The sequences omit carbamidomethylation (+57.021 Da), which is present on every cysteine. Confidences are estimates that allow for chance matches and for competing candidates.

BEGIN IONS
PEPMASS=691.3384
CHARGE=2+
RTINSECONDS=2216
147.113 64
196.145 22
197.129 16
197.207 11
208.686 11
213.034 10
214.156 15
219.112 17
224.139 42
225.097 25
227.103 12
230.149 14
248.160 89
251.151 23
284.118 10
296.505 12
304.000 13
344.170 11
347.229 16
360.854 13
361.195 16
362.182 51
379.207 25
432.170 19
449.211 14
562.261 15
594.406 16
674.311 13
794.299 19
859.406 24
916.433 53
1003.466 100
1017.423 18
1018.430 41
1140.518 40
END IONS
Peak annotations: 147.113 is y1 +K | 248.160 is y2 +T | 347.229 is y3 +V | 859.406 is y8 | 916.433 is y9 +G | 1003.466 is y10 +S | 1140.518 is y11 +H | 379.207 is b3 +QLH | 230.149 is y2-H2O | 344.170 is y6-H2O^2 | 562.261 is y11-NH3^2 | 224.139 is b2-H2O | 361.195 is b3-H2O | 362.182 is b3-NH3 | 449.211 is b4-NH3 | 1017.423 is b10-H2O | 1018.430 is b10-NH3 | 214.156 is a2 | 225.097 is int HS | 227.103 is int PE | 251.151 is int LH
Putative peptide: QLHSGGPENDVTK - very strong, 99%
PTMs: none
Elemental formula: C57H92N18O22
Calculated monoisotopic mass: 1380.6634 Da
Error: -0.8 ppm
Share of listed intensity explained: 78%
Bond coverage: 7 of 12
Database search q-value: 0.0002
From protein: Small kinetochore-associated protein (KNSTRN, Q9Y448)
Residues: 125-137
Protein's organism: Homo sapiens
Neutral mass: 1380.662 Da
Residues the ladder does not order: Q1-L2, G6-D10

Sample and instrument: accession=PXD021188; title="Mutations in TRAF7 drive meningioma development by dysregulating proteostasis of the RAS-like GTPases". Source organism: Homo sapiens. Experimental condition: material: primary meningeal cells; extract: tryptic digest, total proteome. The digestion used trypsin. The mass spectrometer used for acquisition was Q Exactive HF.